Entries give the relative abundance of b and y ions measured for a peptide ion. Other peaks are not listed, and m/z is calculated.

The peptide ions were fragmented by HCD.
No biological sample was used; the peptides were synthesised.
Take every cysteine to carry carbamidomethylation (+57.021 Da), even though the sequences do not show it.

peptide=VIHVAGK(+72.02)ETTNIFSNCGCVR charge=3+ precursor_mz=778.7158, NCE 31
175.119(84) y1
213.160(12) b2
274.187(22) y2
350.219(100) b3
449.287(39) b4
453.756(7) b8++
491.239(15) y4
520.324(35) b5
554.803(13) b10++
577.346(13) b6
611.825(15) b11++
613.774(3) y10++
664.298(3) y11++
668.367(27) b12++
765.313(50) y6
777.462(67) b7
785.417(1) b14++
906.504(56) b8
1007.552(26) b9
1080.514(1) b19++
1108.600(16) b10
1112.498(6) y9
1222.643(33) b11
1226.541(18) y10
1335.727(19) b12
1428.636(4) y12
1482.795(6) b13

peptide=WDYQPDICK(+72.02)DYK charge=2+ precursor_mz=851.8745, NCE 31
147.113(38) y1
302.114(100) b2
310.176(18) y2
425.203(13) y3
465.177(35) b3
593.235(5) b4
619.790(7) y9++
625.319(19) y4
690.288(1) b5
805.315(1) b6
1013.461(1) y7
1078.430(2) b8
1110.514(1) y8
1278.546(16) b9

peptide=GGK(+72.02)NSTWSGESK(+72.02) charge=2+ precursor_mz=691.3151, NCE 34
306.166(16) y2
315.166(100) b3
429.209(24) b4
435.209(9) y3
492.230(27) y4
579.262(43) y5
765.341(29) y6
866.389(26) y7
953.421(24) y8
1067.464(53) y9

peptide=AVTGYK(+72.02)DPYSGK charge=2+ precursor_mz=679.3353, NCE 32
147.113(13) y1
171.113(62) b2
204.134(15) y2
272.160(16) b3
291.166(17) y3
329.182(5) b4
433.716(7) y7++
454.230(6) y4
492.245(4) b5
515.248(16) y8++
543.759(2) y9++
551.282(100) y5
594.283(18) y10++
606.283(1) b11++
643.817(2) y11++
666.309(41) y6
692.361(1) b6
866.425(42) y7
904.441(1) b8
1029.489(14) y8
1086.510(28) y9
1187.558(34) y10